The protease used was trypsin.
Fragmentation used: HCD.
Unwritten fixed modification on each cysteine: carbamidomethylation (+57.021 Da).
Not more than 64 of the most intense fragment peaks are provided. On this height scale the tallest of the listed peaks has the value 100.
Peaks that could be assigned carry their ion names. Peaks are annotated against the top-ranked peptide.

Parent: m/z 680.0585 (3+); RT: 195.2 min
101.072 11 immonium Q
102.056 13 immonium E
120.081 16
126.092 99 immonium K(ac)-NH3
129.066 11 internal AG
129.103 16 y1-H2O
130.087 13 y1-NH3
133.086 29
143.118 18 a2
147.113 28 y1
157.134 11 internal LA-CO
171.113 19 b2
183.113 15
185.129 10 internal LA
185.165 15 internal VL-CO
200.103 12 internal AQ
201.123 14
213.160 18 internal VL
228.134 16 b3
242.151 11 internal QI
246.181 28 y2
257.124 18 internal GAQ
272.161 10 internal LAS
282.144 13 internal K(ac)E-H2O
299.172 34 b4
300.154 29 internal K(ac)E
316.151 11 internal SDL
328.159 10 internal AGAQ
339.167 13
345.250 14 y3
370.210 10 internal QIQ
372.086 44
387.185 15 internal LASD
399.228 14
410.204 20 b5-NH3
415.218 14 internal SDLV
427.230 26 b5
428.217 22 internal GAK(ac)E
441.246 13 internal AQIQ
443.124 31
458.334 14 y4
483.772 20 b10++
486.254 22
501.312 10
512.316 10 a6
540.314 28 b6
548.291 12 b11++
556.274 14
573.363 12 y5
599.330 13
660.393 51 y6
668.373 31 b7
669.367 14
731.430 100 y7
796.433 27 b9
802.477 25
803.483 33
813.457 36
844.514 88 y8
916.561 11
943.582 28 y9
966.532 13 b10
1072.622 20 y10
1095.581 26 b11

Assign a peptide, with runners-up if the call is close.
VAGAQIQGAK(ac)EVLASDLVVK
Estimated probability: 99%
Close rivals: nothing close